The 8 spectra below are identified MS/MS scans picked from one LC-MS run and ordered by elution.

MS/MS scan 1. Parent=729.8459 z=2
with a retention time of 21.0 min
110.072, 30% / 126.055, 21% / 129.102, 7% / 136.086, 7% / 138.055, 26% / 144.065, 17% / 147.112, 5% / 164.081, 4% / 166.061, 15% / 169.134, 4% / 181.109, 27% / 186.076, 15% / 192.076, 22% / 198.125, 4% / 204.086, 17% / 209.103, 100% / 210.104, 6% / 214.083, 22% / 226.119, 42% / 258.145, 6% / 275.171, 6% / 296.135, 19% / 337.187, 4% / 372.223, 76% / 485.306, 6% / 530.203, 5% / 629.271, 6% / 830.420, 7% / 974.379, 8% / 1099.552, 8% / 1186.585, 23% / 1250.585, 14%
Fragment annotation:
- 209.103: b2
- 372.223: y3
- 226.119: int. PQ
- 110.072: Imm-H
- 181.109: a2
- 1186.585: y11-CH4SO
- 296.135: b3
- 1250.585: y11
- 1099.552: y10-CH4SO
- 974.379: b9
- 830.420: y7
- 129.102: y1-H2O
- 210.104: b2 M+1
- 258.145: y2-NH3
- 275.171: y2
- 629.271: b6
- 485.306: y4
- 530.203: b5
- 147.112: y1
- 198.125: int. PQ-CO
Proposed sequence: AHSSM(ox)VGC(cam)QLPQK
Estimated confidence: very high, 99%
Other candidates: n/a

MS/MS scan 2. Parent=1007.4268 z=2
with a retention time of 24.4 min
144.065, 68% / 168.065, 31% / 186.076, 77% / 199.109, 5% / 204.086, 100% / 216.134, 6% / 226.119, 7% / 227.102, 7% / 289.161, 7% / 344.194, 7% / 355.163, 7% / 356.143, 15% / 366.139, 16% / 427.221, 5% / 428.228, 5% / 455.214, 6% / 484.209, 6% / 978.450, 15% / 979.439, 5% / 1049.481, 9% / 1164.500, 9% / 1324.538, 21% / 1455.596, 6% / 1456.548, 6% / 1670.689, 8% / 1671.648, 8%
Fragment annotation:
- 1324.538: y13
- 978.450: y10
- 1164.500: y12
- 1049.481: y11
- 1670.689: y16
- 289.161: y3
- 344.194: b3
- 1455.596: y14
- 216.134: b2
- 199.109: b2-NH3
Proposed sequence: SKQTNMC(cam)DAGTTNAMNGGR
Estimated confidence: high, 90%
Other candidates: n/a

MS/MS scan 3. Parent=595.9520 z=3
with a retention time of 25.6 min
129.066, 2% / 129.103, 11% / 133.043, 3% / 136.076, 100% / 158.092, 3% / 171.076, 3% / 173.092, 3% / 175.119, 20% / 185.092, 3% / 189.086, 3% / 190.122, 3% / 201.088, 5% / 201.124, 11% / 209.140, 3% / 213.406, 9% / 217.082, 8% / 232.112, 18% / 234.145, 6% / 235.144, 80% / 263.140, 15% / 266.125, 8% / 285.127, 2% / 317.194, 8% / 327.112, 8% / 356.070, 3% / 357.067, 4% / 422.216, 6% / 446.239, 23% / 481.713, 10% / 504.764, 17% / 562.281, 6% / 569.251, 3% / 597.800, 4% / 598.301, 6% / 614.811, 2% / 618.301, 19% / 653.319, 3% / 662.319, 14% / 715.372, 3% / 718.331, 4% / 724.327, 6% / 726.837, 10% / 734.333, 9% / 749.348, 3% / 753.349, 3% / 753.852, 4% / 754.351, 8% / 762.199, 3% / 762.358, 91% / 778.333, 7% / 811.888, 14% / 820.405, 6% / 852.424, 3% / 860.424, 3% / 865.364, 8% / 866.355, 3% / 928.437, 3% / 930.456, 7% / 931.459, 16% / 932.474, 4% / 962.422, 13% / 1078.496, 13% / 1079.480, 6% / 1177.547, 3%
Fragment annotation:
- 136.076: Imm-Y
- 762.358: y13^2
- 235.144: a2
- 446.239: y4
- 175.119: y1
- 504.764: y8^2
- 263.140: b2
- 662.319: y11^2
- 811.888: y14^2
- 726.837: y12^2
- 317.194: y3
- 778.333: b7
- 562.281: y9^2
- 724.327: y6
- 201.088: int. AE
- 753.852: y13-NH3^2
- 718.331: y12-NH3^2
- 597.800: y10^2
- 1177.547: y10-NH3
- 852.424: y7
- 653.319: y11-H2O^2
- 158.092: y1-NH3
- 173.092: int. AE-CO
- 753.349: y13-H2O^2
Proposed sequence: YVAEEADRKYDEAAR
Estimated confidence: very high, 99%
Other candidates: n/a

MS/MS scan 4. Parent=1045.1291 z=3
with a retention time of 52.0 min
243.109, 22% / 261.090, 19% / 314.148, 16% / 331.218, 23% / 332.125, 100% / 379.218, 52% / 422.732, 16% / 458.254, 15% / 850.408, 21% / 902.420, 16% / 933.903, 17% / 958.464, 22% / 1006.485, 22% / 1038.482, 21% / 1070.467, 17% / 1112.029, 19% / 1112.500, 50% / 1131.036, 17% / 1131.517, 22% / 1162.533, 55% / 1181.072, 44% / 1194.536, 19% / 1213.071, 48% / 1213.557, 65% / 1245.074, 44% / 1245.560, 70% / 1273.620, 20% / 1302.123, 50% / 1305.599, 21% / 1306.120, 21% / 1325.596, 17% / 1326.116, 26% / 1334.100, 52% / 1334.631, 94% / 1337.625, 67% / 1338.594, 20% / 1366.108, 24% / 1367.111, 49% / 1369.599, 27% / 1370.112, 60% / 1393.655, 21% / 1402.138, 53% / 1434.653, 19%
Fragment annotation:
- 332.125: b3
- 1162.533: y20-CH4SO^2
- 379.218: y6^2
- 1245.074: y21^2
- 1366.108: y24^2
- 331.218: y2
- 243.109: int. GGQ
- 1038.482: y18-CH4SO^2
- 1194.536: y20^2
- 1070.467: y18^2
- 422.732: y7^2
- 458.254: y8^2
Proposed sequence: AMEAGGQTTFC(cam)LQM(ox)ENM(ox)ASQASPSIERR
Estimated confidence: high, 90%
Other candidates: n/a

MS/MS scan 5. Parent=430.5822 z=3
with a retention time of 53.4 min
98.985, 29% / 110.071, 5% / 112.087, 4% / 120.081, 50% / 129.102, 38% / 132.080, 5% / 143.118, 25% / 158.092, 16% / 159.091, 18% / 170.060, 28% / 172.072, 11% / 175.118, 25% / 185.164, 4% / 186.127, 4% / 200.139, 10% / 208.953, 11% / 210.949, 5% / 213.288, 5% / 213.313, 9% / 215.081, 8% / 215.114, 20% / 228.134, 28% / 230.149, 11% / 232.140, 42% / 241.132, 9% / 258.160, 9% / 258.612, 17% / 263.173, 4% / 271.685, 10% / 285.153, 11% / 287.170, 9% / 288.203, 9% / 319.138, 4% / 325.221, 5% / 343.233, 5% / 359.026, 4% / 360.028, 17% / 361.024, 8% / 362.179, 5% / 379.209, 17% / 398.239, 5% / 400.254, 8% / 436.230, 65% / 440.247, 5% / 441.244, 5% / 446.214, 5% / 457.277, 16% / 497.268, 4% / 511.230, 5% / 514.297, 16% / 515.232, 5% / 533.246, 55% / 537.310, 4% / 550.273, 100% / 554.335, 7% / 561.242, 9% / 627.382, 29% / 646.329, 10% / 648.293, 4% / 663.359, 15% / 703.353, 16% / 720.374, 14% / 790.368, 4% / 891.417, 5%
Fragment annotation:
- 550.273: y5
- 436.230: y4
- 533.246: y5-NH3
- 120.081: Imm-F
- 232.140: y2
- 627.382: b6
- 228.134: int. IN
- 175.118: y1
- 215.114: y2-NH3
- 379.209: y3
- 703.353: y7-NH3
- 457.277: b4
- 158.092: y1-NH3
- 663.359: y6
- 720.374: y7
- 172.072: int. NG
- 230.149: b2
- 285.153: int. NIG
- 200.139: int. IN-CO
- 646.329: y6-NH3
- 325.221: b3-H2O
- 343.233: b3
- 398.239: int. INIG
- 362.179: y3-NH3
- 440.247: b4-NH3
- 319.138: int. NGF
- 112.087: Imm-R-NH3
Proposed sequence: TKINIGINGFGR
Estimated confidence: very high, 98%
Other candidates: n/a

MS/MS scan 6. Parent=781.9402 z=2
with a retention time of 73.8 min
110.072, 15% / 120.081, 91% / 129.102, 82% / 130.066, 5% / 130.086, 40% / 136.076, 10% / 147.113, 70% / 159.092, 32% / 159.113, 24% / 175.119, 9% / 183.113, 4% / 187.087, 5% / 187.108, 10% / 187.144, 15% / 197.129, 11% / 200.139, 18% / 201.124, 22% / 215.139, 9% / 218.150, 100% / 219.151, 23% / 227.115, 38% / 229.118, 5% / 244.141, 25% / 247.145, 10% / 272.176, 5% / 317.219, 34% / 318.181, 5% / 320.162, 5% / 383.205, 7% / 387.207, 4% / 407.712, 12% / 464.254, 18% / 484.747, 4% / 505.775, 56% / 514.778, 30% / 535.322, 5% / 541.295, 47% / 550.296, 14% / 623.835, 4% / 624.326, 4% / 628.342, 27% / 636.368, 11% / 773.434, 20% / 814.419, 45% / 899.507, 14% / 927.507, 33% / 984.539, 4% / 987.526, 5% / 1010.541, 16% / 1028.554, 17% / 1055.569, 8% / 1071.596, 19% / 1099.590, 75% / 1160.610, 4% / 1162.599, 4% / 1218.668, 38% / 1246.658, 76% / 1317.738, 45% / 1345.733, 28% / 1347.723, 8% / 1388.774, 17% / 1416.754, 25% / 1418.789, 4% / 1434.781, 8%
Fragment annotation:
- 218.150: y2
- 120.081: Imm-F
- 129.102: y1-H2O
- 1246.658: b11
- 1099.590: b10
- 147.113: y1
- 505.775: b9-H2O^2
- 541.295: b10-H2O^2
- 1317.738: a12
- 814.419: b7
- 130.086: y1-NH3
- 227.115: b2-NH3
- 1218.668: a11
- 317.219: y3
- 927.507: b8
- 159.092: Imm-W
- 514.778: b9^2
- 1345.733: b12
- 628.342: b6
- 1416.754: b13
- 244.141: b2
- 219.151: int. FV-CO
- 201.124: y2-NH3
- 773.434: parent-NH3^2
- 1071.596: a10
- 200.139: y2-H2O
- 464.254: b8^2
- 1028.554: b9
- 1388.774: a13
- 1010.541: b9-H2O
- 187.144: int. LT-CO
- 550.296: b10^2
- 899.507: a8
- 407.712: b7^2
- 197.129: int. LT-H2O
- 636.368: y6
- 247.145: int. FV
- 215.139: int. LT
- 320.162: int. TAF
- 535.322: y5
- 318.181: int. AFV
- 623.835: b11^2
Proposed sequence: SRPSSLWLTAFVAK
Estimated confidence: very high, 99%
Other candidates: n/a

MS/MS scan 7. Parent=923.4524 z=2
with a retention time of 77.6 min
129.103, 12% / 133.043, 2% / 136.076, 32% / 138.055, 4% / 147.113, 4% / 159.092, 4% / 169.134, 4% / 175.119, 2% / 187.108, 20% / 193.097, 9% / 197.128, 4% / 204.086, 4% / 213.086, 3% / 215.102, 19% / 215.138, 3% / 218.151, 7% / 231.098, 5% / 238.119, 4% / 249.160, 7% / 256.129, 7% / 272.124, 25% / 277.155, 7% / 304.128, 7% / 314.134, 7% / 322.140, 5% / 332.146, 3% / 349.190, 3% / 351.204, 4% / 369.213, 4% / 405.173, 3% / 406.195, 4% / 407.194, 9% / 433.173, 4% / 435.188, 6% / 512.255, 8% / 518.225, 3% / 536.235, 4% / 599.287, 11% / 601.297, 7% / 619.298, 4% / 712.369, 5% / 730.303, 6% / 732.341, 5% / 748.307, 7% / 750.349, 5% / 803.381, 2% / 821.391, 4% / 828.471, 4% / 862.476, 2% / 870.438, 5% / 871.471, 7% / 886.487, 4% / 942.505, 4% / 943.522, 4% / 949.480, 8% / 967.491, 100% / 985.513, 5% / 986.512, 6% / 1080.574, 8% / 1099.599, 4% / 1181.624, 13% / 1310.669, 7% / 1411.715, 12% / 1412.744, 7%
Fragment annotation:
- 967.491: y9
- 136.076: Imm-Y
- 272.124: b3
- 187.108: a2
- 215.102: b2
- 1181.624: y11
- 129.103: y1-H2O
- 1411.715: y13
- 599.287: y5
- 407.194: a4
- 949.480: y9-H2O
- 1080.574: y10
- 512.255: y4
- 304.128: int. GYT-H2O
- 314.134: int. TET-H2O
- 1310.669: y12
- 218.151: y2
- 256.129: int. PGT
- 435.188: b4
- 322.140: int. GYT
- 231.098: int. TE
- 870.438: y8
- 712.369: y6
- 197.128: int. TI-H2O
- 147.113: y1
- 536.235: b5
- 369.213: int. TIPG
- 238.119: int. PGT-H2O
- 213.086: int. TE-H2O
- 518.225: b5-H2O
- 332.146: int. TET
- 349.190: y3
- 215.138: int. TI
Proposed sequence: DVGYTETIPGTLSYMAK
Estimated confidence: very high, 99%
Other candidates: n/a

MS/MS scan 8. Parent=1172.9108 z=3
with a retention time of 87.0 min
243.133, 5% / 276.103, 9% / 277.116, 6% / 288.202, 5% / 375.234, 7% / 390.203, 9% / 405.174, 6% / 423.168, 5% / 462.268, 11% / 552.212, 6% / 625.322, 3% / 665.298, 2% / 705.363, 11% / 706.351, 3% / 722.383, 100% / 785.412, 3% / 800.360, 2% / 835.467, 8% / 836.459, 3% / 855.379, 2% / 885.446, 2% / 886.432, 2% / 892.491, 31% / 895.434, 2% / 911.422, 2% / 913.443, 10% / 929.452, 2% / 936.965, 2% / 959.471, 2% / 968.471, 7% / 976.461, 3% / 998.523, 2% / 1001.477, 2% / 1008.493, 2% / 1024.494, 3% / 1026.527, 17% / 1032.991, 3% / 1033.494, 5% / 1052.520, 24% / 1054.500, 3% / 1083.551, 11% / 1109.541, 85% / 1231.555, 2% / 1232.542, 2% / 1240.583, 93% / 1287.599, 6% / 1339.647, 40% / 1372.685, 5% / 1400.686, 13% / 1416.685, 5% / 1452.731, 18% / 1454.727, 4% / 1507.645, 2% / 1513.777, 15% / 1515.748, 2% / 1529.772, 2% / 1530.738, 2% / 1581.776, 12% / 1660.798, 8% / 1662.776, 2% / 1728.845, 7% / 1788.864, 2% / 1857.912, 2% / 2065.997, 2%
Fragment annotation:
- 722.383: y6
- 1240.583: y11
- 1109.541: y10
- 1339.647: y12
- 892.491: y8
- 1052.520: y9
- 1452.731: y13
- 1026.527: b9
- 1513.777: b14
- 1400.686: b13
- 1581.776: y14
- 1083.551: b10
- 462.268: y4
- 705.363: y6-NH3
- 913.443: b8
- 276.103: int. M(ox)Q
- 390.203: int. FEL
- 835.467: y7
- 1660.798: b15
- 375.234: y3
- 968.471: b17^2
- 1728.845: y15
- 405.174: int. QFE
- 277.116: int. FE
- 552.212: int. M(ox)QFE
- 423.168: int. M(ox)QF
- 1372.685: a13
- 288.202: y2
- 1033.494: b18^2 M+1
- 243.133: int. EL
- 1032.991: b18^2
- 895.434: b8-H2O
- 1788.864: b16
- 885.446: a8
- 959.471: b17-H2O^2
Proposed sequence: LLTTESMHIGPGYIM(ox)QFELVMGC(cam)GLPYSSLR
Estimated confidence: very high, 99%
Other candidates: n/a

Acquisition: Sample: Dreissena polymorpha. The digestion used trypsin. Spectra from Q Exactive HF.